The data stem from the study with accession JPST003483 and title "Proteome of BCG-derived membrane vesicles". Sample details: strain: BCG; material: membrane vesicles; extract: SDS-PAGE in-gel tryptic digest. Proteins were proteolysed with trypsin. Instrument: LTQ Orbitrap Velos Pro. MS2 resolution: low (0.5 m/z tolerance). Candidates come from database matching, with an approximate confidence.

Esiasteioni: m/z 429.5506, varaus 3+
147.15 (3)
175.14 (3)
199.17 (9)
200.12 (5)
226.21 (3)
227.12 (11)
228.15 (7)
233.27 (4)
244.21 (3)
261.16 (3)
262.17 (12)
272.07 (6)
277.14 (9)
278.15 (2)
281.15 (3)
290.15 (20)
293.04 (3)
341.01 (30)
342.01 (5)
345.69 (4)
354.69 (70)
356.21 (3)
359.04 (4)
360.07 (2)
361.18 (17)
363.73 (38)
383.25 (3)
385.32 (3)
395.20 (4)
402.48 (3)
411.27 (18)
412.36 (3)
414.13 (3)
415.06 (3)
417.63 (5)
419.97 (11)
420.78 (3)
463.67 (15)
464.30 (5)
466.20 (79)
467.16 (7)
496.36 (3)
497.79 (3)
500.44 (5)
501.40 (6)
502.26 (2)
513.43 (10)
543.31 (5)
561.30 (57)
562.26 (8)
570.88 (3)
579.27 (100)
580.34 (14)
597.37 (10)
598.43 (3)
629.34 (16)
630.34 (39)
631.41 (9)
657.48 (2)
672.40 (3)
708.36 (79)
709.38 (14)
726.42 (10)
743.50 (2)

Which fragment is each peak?
y1 at 147.15, y2 at 262.17, b6++ at 290.15, y6++ at 354.69, y3 at 361.18, b7++ at 363.73, b4 at 395.20, y7++ at 411.27, b9++ at 463.67, b5 at 466.20, b5 iso1 at 467.16, b10++ at 513.43, y5-H2O at 543.31, y5 at 561.30, y5 iso1 at 562.26, b11++ at 570.88, b6 at 579.27, b6 iso1 at 580.34, y6 at 708.36, y6 iso1 at 709.38, b7 at 726.42

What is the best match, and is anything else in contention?
HAGEALFEAVDK (confidence 0.99)

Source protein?
Conserved membrane protein of uncharacterized function (ERS027646_01235, A0A655A751), residues 373 to 384 (shared; other genes: 5).